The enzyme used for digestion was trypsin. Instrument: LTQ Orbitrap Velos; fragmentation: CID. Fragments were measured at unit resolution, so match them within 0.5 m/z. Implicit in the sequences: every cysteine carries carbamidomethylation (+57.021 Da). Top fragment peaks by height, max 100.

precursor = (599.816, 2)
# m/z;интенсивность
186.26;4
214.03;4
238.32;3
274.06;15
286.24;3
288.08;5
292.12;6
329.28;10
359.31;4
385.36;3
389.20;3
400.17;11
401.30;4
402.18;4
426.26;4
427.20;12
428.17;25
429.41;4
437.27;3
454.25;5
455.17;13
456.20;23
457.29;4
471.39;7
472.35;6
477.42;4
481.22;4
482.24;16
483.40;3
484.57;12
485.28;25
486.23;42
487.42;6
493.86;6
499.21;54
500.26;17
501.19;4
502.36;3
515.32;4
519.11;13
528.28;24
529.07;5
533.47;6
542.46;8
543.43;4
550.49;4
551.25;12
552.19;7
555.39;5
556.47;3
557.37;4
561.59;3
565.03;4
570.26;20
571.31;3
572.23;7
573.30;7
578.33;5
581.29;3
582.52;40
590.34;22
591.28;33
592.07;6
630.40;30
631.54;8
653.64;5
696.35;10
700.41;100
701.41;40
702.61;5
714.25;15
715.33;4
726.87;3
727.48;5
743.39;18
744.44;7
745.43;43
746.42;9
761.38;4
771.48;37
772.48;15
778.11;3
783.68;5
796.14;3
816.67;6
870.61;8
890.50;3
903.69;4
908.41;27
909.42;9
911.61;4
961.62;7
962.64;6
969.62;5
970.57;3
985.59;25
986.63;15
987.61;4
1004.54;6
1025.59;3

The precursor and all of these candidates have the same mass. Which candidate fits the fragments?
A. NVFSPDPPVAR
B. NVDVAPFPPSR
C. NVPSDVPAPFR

Best fit: B
b and y ions that find a matching peak: 3 for A, 12 for B and 4 for C.

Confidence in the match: secure
Marked peaks: 359.31 = y3 | 456.20 = y4 | 700.41 = y6 | 771.48 = y7 | 870.61 = y8 | 985.59 = y9 | 214.03 = b2 | 329.28 = b3 | 428.17 = b4 | 499.21 = b5 | 743.39 = b7 | 481.22 = b5-H2O | 482.24 = b5-NH3 | 578.33 = b6-H2O | 186.26 = a2 | 400.17 = a4 | 591.28 = prec-H2O++ | 457.29 = y4 iso1 | 483.40 = b5-NH3 iso1 | 500.26 = b5 iso1 | 701.41 = y6 iso1 | 744.44 = b7 iso1 | 772.48 = y7 iso1 | 986.63 = y9 iso1